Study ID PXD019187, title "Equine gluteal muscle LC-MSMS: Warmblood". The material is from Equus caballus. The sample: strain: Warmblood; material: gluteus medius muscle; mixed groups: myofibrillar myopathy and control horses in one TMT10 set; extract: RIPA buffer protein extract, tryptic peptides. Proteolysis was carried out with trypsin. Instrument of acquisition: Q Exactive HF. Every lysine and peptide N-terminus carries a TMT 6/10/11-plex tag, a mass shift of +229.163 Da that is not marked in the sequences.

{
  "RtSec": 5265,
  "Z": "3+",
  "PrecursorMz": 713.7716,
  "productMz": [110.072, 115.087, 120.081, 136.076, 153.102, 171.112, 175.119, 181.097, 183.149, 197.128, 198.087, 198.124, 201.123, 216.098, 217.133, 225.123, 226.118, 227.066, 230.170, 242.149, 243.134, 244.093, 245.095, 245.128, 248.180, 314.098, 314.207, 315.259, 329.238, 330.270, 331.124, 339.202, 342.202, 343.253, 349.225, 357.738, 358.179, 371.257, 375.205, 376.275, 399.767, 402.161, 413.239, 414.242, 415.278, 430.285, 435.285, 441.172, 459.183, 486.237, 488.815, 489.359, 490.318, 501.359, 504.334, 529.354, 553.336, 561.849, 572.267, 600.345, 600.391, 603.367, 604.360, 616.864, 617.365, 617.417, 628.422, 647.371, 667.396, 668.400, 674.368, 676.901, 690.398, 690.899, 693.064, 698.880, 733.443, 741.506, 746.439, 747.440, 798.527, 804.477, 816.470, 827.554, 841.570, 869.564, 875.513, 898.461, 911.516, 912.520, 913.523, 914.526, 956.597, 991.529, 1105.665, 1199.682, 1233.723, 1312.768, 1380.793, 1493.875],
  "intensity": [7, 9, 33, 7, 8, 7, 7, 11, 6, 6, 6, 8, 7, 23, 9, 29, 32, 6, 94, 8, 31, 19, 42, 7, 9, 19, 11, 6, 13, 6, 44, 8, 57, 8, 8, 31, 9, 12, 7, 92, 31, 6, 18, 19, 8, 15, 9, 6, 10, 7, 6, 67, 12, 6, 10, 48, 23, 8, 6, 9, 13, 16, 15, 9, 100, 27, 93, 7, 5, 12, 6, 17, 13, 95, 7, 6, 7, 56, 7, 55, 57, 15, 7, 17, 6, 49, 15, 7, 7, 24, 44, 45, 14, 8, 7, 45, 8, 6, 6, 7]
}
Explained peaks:
| m/z | ion |
|---|---|
| 376.275 | y1 |
| 489.359 | y2 |
| 617.417 | y3 |
| 357.738 | y4++ |
| 827.554 | y5 |
| 329.238 | b1 |
| 430.285 | b2 |
| 529.354 | b3 |
| 628.422 | b4 |
| 741.506 | b5 |
| 798.527 | b6 |
| 869.564 | b7 |
| 956.597 | b8 |
| 1199.682 | b10 |
| 1312.768 | b11 |
| 600.391 | y3-NH3 |
| 349.225 | y4-NH3++ |
| 1380.793 | y11-H2O |
| 690.899 | y11-H2O++ |
| 1493.875 | y12-H2O |
| 747.440 | y12-H2O++ |
| 501.359 | a3 |
| 841.570 | a7 |
| 171.112 | internal LG |
| 198.087 | internal SQ-H2O |
| 198.124 | internal PQ-CO |
| 201.123 | internal TV |
| 216.098 | internal SQ |
| 226.118 | internal PQ |
| 242.149 | internal QL |
| 244.093 | internal QD |
| 331.124 | internal SQD |
| 339.202 | internal IPQ |
| 342.202 | internal DII |
| 402.161 | internal ASQD |
| 230.170 | cleaved tag |
Potential peptides: {"VTVVLGASQDIIPQLK": "firm, 99%"}
Modifications: only the fixed ones
Precursor mass error: -7.0 ppm
Share of listed intensity explained: 56%
Bond coverage: 14 of 15
Order taken from the database: Q9-D10
Looks chimeric with: KIEFEQFLPM[Oxidation]LQAISNNK, 4+, precursor 714.15. Ions: y2 490.318, y3 604.360, y5 804.477, y6 875.513, b5 1105.665, b6 1233.723